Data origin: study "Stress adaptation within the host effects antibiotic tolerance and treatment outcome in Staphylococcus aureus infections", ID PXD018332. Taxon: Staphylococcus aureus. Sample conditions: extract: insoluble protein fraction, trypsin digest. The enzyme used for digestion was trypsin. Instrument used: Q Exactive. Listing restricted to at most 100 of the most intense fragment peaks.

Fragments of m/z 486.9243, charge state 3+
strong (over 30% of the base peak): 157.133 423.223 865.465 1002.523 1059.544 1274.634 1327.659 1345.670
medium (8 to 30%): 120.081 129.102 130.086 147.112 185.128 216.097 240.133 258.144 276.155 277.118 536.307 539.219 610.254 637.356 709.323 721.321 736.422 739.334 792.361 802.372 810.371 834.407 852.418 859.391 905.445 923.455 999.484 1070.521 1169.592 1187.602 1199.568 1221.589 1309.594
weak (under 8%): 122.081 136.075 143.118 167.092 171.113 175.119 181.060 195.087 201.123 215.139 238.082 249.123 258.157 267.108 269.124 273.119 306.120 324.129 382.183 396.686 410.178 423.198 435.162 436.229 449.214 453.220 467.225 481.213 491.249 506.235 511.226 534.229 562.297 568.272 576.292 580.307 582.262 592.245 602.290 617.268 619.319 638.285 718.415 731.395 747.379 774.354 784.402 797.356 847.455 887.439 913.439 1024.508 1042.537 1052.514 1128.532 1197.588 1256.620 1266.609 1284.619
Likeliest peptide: IASQGHEVTIFEK 99%
Modifications: none
Calculated mass: 1457.7514 Da
Error: -0.3 ppm
Intensity explained: 69%
Taxon: Staphylococcus aureus
Neutral mass: 1457.751 Da
Residues whose order the peaks leave open: none
Assignments:
- 120.081: F immonium
- 129.102: y1-H2O
- 130.086: y1-NH3
- 147.112: y1
- 157.133: a2
- 167.092: internal GH-CO
- 185.128: b2
- 195.087: internal GH
- 201.123: internal VT
- 215.139: internal TI
- 216.097: internal SQ
- 249.123: internal FE-CO
- 258.144: y2-H2O
- 267.108: internal HE
- 273.119: internal SQG
- 276.155: y2
- 277.118: internal FE
- 306.120: internal GHE-H2O
- 324.129: internal GHE
- 410.178: internal SQGH
- 423.198: internal GHEV
- 423.223: y3
- 467.225: internal HEVT
- 491.249: internal TIFE
- 536.307: y4
- 576.292: b6-H2O
- 637.356: y5
- 718.415: y6-H2O
- 736.422: y6
- 847.455: y7-H2O
- 865.465: y7
- 905.445: b9-H2O
- 923.455: b9
- 1002.523: y8
- 1059.544: y9
- 1169.592: y10-H2O
- 1187.602: y10
- 1256.620: y11-H2O
- 1274.634: y11
- 1327.659: y12-H2O
- 1345.670: y12